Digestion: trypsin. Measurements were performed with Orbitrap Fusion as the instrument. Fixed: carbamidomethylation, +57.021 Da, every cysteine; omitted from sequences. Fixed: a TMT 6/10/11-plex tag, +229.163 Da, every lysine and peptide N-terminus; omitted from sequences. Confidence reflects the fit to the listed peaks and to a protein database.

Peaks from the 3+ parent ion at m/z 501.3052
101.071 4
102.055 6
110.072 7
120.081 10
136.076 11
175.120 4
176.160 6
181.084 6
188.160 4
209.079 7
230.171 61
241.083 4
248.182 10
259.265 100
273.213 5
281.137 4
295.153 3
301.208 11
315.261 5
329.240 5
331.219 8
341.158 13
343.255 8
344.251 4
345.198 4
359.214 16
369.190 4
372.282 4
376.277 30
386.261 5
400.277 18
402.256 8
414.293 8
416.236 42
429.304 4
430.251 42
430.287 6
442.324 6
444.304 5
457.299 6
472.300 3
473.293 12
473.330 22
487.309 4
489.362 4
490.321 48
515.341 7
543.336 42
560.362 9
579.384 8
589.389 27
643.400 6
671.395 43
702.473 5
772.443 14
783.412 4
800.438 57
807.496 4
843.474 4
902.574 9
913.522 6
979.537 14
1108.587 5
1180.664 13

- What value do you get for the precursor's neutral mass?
  It is 1500.894 Da, since (m/z − 1.00728) × 3 gives that value.

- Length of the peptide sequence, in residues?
  A total of 9 residues.

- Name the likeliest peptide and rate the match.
  EALQELVNK
Certainty: 99%

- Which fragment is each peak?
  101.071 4 Q immonium
102.055 6 E immonium
110.072 7 unknown
120.081 10 unknown
136.076 11 unknown
175.120 4 unknown
176.160 6 unknown
181.084 6 unknown
188.160 4 unknown
209.079 7 unknown
230.171 61 whole tag
241.083 4 unknown
248.182 10 unknown
259.265 100 unknown
273.213 5 unknown
281.137 4 unknown
295.153 3 unknown
301.208 11 unknown
315.261 5 unknown
329.240 5 unknown
331.219 8 a1
341.158 13 unknown
343.255 8 unknown
344.251 4 unknown
345.198 4 unknown
359.214 16 b1
369.190 4 unknown
372.282 4 unknown
376.277 30 y1
386.261 5 unknown
400.277 18 unknown
402.256 8 a2
414.293 8 unknown
416.236 42 unknown
429.304 4 unknown
430.251 42 b2
430.287 6 unknown
442.324 6 unknown
444.304 5 unknown
457.299 6 unknown
472.300 3 unknown
473.293 12 y2-NH3
473.330 22 unknown
487.309 4 unknown
489.362 4 unknown
490.321 48 y2
515.341 7 a3
543.336 42 b3
560.362 9 unknown
579.384 8 unknown
589.389 27 y3
643.400 6 a4
671.395 43 b4
702.473 5 y4
772.443 14 a5
783.412 4 b5-NH3
800.438 57 b5
807.496 4 unknown
843.474 4 unknown
902.574 9 unknown
913.522 6 b6
979.537 14 unknown
1108.587 5 unknown
1180.664 13 unknown

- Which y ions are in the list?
  y1, y2, y3 and y4.

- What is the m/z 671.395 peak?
  m/z 671.395, ion b4, the first 4 residues (EALQ), charge 1+.